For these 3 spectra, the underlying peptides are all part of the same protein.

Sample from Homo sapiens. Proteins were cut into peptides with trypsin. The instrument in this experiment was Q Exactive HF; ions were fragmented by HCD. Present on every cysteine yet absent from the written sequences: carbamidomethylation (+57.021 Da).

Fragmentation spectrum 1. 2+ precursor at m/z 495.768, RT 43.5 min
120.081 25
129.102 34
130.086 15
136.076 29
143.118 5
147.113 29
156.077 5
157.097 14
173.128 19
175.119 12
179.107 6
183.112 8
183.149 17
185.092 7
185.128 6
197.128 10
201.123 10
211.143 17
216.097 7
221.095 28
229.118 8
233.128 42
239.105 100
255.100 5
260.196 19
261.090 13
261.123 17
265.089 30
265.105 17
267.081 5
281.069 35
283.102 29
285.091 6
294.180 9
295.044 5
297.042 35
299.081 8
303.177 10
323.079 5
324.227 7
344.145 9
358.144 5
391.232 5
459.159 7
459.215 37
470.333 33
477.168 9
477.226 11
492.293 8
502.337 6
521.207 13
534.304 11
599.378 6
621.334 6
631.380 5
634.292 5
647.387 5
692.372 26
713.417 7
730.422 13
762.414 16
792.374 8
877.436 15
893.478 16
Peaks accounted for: 147.113 is y1, 260.196 is y2, 470.333 is y4, 599.378 is y5, 730.422 is y6, 893.478 is y7, 261.123 is b2, 521.207 is b4, 129.102 is y1-H2O, 130.086 is y1-NH3, 233.128 is a2, 324.227 is internal PIL, 358.144 is internal MEP, 136.076 is imm. Y
Call: PYMEPILK 0.99

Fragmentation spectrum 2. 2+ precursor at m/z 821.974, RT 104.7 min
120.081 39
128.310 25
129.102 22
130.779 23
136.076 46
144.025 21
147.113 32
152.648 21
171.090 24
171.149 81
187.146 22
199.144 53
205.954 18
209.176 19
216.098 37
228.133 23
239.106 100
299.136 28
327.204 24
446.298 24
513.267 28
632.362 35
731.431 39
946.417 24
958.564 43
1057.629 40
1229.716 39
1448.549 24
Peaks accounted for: 147.113 is y1, 446.298 is y4, 632.362 is y6, 731.431 is y7, 958.564 is y9, 1057.629 is y10, 1229.716 is y12, 199.144 is b2, 129.102 is y1-H2O, 171.149 is a2, 216.098 is internal SQ, 228.133 is internal VQ, 327.204 is internal VQV
Call: VVSQTAVQVVADVLSK 0.99

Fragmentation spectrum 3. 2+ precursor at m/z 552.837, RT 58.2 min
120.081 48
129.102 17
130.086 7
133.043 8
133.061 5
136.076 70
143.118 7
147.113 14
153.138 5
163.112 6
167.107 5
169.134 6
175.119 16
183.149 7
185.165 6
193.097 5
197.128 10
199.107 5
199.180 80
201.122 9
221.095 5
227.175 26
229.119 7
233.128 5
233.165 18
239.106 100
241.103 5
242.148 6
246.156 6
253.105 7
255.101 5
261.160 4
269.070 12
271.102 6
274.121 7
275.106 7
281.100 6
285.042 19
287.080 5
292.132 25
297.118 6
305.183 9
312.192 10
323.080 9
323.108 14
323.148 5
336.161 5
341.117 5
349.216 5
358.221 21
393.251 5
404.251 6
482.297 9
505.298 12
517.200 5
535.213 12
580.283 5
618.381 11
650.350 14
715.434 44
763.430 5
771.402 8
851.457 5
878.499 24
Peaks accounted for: 147.113 is y1, 305.183 is y3, 404.251 is y4, 505.298 is y5, 618.381 is y6, 715.434 is y7, 358.221 is y7 2+, 878.499 is y8, 227.175 is b2, 129.102 is y1-H2O, 130.086 is y1-NH3, 349.216 is y7-H2O 2+, 199.180 is a2, 312.192 is internal PLT, 482.297 is internal PLTVA, 136.076 is imm. Y
Call: LIYPLTVASK 0.99

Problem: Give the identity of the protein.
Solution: Serine/threonine-protein kinase mTOR (MTOR, P42345).